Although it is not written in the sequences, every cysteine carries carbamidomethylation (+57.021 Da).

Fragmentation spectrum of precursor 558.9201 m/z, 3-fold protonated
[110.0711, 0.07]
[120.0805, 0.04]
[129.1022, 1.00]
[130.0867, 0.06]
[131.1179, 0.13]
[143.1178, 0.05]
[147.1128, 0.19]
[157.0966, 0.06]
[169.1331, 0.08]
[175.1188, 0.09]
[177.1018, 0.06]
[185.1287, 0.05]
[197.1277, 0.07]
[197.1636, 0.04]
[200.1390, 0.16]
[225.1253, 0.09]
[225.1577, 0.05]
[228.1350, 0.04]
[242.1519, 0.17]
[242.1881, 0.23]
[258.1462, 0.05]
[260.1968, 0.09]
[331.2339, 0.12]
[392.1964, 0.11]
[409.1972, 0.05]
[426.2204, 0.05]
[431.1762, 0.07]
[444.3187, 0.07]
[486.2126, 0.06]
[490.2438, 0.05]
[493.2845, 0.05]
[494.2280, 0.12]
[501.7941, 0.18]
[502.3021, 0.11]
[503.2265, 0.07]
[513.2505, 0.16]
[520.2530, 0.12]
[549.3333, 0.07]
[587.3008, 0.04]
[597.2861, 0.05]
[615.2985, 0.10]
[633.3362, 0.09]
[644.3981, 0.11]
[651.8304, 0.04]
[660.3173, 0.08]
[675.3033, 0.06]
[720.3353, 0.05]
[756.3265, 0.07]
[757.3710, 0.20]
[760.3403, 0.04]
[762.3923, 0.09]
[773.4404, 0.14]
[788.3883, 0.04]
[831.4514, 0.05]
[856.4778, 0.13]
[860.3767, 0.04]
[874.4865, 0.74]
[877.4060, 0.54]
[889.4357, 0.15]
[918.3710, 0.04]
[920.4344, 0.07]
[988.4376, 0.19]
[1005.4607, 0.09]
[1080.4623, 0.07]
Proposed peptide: GVVSDHCYPFSGHGR, probability 99%
PTMs: only the fixed ones
Calculated monoisotopic mass: 1673.7369 Da
Matched intensity: 26%
Protein: Tubulointerstitial nephritis antigen like 1 (TINAGL1, E1B9H1)
Residues whose order the peaks leave open: G1-V2, V3-H6, G12-G14
Fragment assignments:
[110.0711, 0.07] = imm H
[120.0805, 0.04] = imm F
[129.1022, 1.00] = a2
[130.0867, 0.06] = unassigned
[131.1179, 0.13] = unassigned
[143.1178, 0.05] = unassigned
[147.1128, 0.19] = unassigned
[157.0966, 0.06] = b2
[169.1331, 0.08] = unassigned
[175.1188, 0.09] = y1
[177.1018, 0.06] = unassigned
[185.1287, 0.05] = unassigned
[197.1277, 0.07] = unassigned
[197.1636, 0.04] = unassigned
[200.1390, 0.16] = unassigned
[225.1253, 0.09] = unassigned
[225.1577, 0.05] = unassigned
[228.1350, 0.04] = unassigned
[242.1519, 0.17] = unassigned
[242.1881, 0.23] = unassigned
[258.1462, 0.05] = unassigned
[260.1968, 0.09] = unassigned
[331.2339, 0.12] = unassigned
[392.1964, 0.11] = unassigned
[409.1972, 0.05] = y4-NH3
[426.2204, 0.05] = y4
[431.1762, 0.07] = unassigned
[444.3187, 0.07] = unassigned
[486.2126, 0.06] = unassigned
[490.2438, 0.05] = unassigned
[493.2845, 0.05] = unassigned
[494.2280, 0.12] = unassigned
[501.7941, 0.18] = unassigned
[502.3021, 0.11] = unassigned
[503.2265, 0.07] = unassigned
[513.2505, 0.16] = y5
[520.2530, 0.12] = unassigned
[549.3333, 0.07] = unassigned
[587.3008, 0.04] = unassigned
[597.2861, 0.05] = unassigned
[615.2985, 0.10] = unassigned
[633.3362, 0.09] = unassigned
[644.3981, 0.11] = unassigned
[651.8304, 0.04] = unassigned
[660.3173, 0.08] = y6
[675.3033, 0.06] = unassigned
[720.3353, 0.05] = unassigned
[756.3265, 0.07] = unassigned
[757.3710, 0.20] = y7
[760.3403, 0.04] = unassigned
[762.3923, 0.09] = unassigned
[773.4404, 0.14] = unassigned
[788.3883, 0.04] = unassigned
[831.4514, 0.05] = unassigned
[856.4778, 0.13] = unassigned
[860.3767, 0.04] = unassigned
[874.4865, 0.74] = unassigned
[877.4060, 0.54] = unassigned
[889.4357, 0.15] = unassigned
[918.3710, 0.04] = b8
[920.4344, 0.07] = y8
[988.4376, 0.19] = unassigned
[1005.4607, 0.09] = unassigned
[1080.4623, 0.07] = y9
Likely interfering peptide: LKTEAEIALK [z=2] - 147.1128: y1 | 260.1968: y2 | 331.2339: y3 | 444.3187: y4 | 644.3981: y6 | 773.4404: y7 | 856.4778: b8 | 874.4865: y8

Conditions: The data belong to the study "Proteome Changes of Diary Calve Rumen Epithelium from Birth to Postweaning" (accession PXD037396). Origin (species): Bos taurus. The study follows how the rumen epithelium of dairy calves changes in protein make-up from birth to after weaning. Male Holstein calves were sampled at day 0, 30, 60 and 90 of age, five per age. Their rumen epithelium was profiled by label-free shotgun proteomics. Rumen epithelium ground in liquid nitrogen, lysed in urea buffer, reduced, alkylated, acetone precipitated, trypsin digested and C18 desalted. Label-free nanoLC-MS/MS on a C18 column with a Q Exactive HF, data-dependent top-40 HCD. Recorded for this sample: strain: Holstein; material: rumen epithelium. Cleaved with trypsin. Instrument used: Q Exactive HF. Fragmentation used: HCD.